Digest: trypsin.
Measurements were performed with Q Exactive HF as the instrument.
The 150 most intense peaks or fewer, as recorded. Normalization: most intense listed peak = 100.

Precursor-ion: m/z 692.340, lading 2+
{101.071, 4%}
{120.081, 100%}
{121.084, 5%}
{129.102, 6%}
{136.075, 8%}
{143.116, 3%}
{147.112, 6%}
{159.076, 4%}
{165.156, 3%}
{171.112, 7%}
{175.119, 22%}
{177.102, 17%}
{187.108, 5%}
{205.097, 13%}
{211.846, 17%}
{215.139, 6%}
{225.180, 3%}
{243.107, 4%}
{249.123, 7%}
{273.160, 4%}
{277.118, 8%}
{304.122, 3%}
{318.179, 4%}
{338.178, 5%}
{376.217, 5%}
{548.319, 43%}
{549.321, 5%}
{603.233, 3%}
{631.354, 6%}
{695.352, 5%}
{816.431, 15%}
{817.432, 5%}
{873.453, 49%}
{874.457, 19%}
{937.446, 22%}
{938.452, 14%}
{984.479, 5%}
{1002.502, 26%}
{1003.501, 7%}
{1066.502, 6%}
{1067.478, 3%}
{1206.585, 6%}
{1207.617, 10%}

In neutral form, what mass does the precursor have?
1382.665 Da, i.e. (m/z − 1.00728) × 2.

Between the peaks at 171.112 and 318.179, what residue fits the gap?
Taking the difference yields 147.067, in agreement with phenylalanine (F), residue mass 147.068.

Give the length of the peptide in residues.
Peptide length = 12 residues.

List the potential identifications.
IGFEGGQM[Oxidation]PLYR
Estimated confidence: almost certain
Could also be: n/a

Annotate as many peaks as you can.
101.071 [Q immonium], 120.081 [F immonium], 121.084 [F immonium isotope], 136.075 [Y immonium], 143.116 [a2], 171.112 [b2], 175.119 [y1], 177.102 [GF-28 internal], 205.097 [GF internal], 243.107 [GGQ internal], 249.123 [FE-28 internal], 277.118 [FE internal], 318.179 [b3], 338.178 [y2], 548.319 [y4], 549.321 [y4 isotope], 631.354 [y5-64], 695.352 [y5], 816.431 [y7-64], 817.432 [y7-64 isotope], 873.453 [y8-64], 874.457 [y8-64 isotope], 937.446 [y8], 938.452 [y8 isotope], 1002.502 [y9-64], 1003.501 [y9-64 isotope], 1066.502 [y9], 1206.585 [y11-64]

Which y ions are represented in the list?
y1, y2, y4, y5, y8 and y9.

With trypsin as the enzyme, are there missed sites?
No.

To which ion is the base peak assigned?
The signal at m/z 120.081 corresponds to F immonium, namely the immonium ion of phenylalanine.